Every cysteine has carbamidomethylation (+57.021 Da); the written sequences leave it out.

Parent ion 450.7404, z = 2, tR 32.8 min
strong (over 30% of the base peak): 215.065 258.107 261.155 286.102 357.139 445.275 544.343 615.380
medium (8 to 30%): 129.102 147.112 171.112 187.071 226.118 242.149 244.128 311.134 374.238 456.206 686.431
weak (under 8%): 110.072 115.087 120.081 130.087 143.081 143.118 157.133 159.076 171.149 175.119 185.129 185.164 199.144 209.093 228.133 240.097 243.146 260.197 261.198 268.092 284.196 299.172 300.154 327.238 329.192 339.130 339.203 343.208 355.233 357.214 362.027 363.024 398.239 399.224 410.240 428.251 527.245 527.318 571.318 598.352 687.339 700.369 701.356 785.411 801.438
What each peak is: y1 147.112, y2 261.155, y3 374.238, y4 445.275, y5 544.343, y6 615.380, y8 801.438, b2 215.065, b3 286.102, b4 357.139, b5 456.206, b6 527.245, y1-H2O 129.102, y1-NH3 130.087, y2-H2O 243.146, y2-NH3 244.128, y3-NH3 357.214, y4-NH3 428.251, y5-NH3 527.318, y6-NH3 598.352, b3-H2O 268.092, b4-H2O 339.130, a2 187.071, a3 258.107, int. AA-CO 115.087, int. AA 143.081, int. AV-CO 143.118, int. AL-CO 157.133, int. AV 171.112, int. AL 185.129, int. LN 228.133, int. AAV 242.149, int. VAL 284.196, int. ALN 299.172, int. AVAL 355.233, int. VALN 398.239
Top hit: (+42.01)-GDAAVALNK
Match probability: 0.99
Alternatives: n/a
Share of listed intensity explained: 87%
Protein: Ras-related protein Rab-17 (RAB17, Q9H0T7)
Location: 193-201
Organism: Homo sapiens
Measured neutral mass: 899.466 Da

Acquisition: The material is from Homo sapiens. Proteins were proteolysed with trypsin. Note that fragmentation was by HCD.